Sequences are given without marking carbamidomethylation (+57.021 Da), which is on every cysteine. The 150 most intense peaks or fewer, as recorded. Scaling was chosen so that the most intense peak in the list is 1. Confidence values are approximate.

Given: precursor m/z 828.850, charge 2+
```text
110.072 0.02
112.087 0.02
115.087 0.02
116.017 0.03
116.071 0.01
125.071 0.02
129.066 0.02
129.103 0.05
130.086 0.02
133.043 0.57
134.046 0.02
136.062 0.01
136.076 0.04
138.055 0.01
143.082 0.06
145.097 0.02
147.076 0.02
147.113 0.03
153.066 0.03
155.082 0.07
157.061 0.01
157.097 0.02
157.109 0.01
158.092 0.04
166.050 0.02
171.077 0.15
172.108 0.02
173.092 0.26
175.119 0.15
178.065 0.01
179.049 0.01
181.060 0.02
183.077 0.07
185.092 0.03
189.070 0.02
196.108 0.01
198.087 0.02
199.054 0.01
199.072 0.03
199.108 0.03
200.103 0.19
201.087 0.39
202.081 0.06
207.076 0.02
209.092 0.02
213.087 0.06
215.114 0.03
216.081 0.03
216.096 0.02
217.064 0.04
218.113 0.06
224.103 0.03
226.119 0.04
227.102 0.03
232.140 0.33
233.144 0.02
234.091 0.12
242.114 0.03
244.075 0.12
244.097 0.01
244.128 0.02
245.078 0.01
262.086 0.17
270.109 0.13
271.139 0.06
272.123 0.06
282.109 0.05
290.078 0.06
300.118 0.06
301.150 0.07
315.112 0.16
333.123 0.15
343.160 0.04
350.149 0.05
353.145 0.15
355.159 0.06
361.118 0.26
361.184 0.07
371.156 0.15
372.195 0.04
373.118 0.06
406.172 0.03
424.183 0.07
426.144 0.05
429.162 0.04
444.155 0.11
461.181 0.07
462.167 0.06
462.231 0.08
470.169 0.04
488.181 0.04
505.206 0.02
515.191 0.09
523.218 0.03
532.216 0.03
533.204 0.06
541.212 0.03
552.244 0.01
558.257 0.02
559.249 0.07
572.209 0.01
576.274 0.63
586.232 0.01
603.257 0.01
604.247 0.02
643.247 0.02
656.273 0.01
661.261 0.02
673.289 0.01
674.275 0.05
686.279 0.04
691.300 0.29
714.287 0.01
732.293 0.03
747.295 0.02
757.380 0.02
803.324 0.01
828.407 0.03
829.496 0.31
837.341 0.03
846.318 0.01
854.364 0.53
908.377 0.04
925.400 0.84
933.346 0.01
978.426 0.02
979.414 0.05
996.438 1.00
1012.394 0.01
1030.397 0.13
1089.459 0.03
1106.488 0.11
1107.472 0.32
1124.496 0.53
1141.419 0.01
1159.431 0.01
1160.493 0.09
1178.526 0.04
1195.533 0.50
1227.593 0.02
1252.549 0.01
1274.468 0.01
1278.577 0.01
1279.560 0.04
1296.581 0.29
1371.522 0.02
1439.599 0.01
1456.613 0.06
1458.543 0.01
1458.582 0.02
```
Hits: {"AECTAQAAYDNTEGR": "99%"}
Cleavages seen: 13 of 14; Measured neutral mass: 1655.685 Da; Residues the ladder does not order: A1-E2
Annotated peaks: 175.119 [y1]; 232.140 [y2]; 361.184 [y3]; 462.231 [y4]; 576.274 [y5]; 691.300 [y6]; 854.364 [y7]; 925.400 [y8]; 996.438 [y9]; 1124.496 [y10]; 1195.533 [y11]; 1296.581 [y12]; 1456.613 [y13]; 201.087 [b2]; 361.118 [b3]; 462.167 [b4]; 533.204 [b5]; 661.261 [b6]; 732.293 [b7]; 157.109 [y1-H2O]; 158.092 [y1-NH3]; 215.114 [y2-NH3]; 558.257 [y5-H2O]; 559.249 [y5-NH3]; 673.289 [y6-H2O]; 674.275 [y6-NH3]; 837.341 [y7-NH3]; 908.377 [y8-NH3]; 978.426 [y9-H2O]; 979.414 [y9-NH3]; 1106.488 [y10-H2O]; 1107.472 [y10-NH3]; 1278.577 [y12-H2O]; 1279.560 [y12-NH3]; 183.077 [b2-H2O]; 444.155 [b4-H2O]; 515.191 [b5-H2O]; 643.247 [b6-H2O]; 714.287 [b7-H2O]; 173.092 [a2]; 333.123 [a3]; 505.206 [a5]; 115.087 [int AA-CO]; 143.082 [int AA]; 172.108 [int AQ-CO]; 198.087 [int NT-H2O]; 200.103 [int AQ]; 216.096 [int NT]; 234.091 [int CT-CO]; 244.075 [int CT-H2O]; 262.086 [int CT]; 271.139 [int AQA]; 290.078 [int EC]; 301.150 [int TAQ]; 461.181 [int CTAQ]; 112.087 [R-NH3 immonium]; 133.043 [C(cam) immonium]; 136.076 [Y immonium]; 134.046 [C(cam) immonium iso1]; 233.144 [y2 iso1]; 245.078 [int CT-H2O iso1]

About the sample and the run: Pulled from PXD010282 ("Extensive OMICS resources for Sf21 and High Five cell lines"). The study's record names Spodoptera frugiperda and Trichoplusia ni. Sample conditions: strain: Sf21; material: cells; extract: tryptic peptides, high pH reversed-phase prefractionated; method: MaxQuant Andromeda peak list, HCD FTMS. Digested with trypsin. Fragment m/z values are singly charged equivalents where a charge could be assigned, and as recorded otherwise.